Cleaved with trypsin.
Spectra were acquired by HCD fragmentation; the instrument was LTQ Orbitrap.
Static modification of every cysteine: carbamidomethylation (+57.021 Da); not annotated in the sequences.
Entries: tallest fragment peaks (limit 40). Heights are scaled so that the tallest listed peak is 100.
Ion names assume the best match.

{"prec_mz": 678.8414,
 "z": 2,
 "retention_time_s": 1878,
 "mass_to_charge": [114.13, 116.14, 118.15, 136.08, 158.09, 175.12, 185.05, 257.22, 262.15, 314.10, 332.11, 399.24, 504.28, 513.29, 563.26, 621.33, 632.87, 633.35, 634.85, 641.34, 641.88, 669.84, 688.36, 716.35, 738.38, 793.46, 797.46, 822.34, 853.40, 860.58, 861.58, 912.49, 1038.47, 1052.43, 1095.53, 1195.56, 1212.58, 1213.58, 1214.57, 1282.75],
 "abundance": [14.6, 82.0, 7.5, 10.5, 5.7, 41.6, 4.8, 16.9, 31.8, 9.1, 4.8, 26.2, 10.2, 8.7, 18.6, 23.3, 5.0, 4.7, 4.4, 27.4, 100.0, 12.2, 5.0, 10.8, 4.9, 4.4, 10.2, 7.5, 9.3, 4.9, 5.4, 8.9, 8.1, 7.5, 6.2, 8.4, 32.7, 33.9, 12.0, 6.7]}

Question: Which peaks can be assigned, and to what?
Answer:
m/z 175.12: y1 +R
m/z 262.15: y2 +S
m/z 504.28: y4 +LE
m/z 641.34: y5 +H
m/z 797.46: y6 +K[Dimethyl]
m/z 399.24: y6^2+
m/z 912.49: y7 +D
m/z 513.29: y8^2+ +L
m/z 621.33: y10^2+ +SE
m/z 332.11: b3 +DSE
m/z 716.35: b6 +LDK[Dimethyl]
m/z 853.40: b7 +H
m/z 1095.53: b9 +LE
m/z 158.09: y1-NH3
m/z 185.05: b2-H2O
m/z 314.10: b3-H2O
m/z 688.36: a6
m/z 669.84: parent-H2O^2+

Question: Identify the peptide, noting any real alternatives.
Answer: DSELDK[Dimethyl]HLESR
Certainty: good, 90%

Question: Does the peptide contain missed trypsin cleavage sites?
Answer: No, none.

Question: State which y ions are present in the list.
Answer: y1, y2, y4, y5, y6, y7, y8 and y10.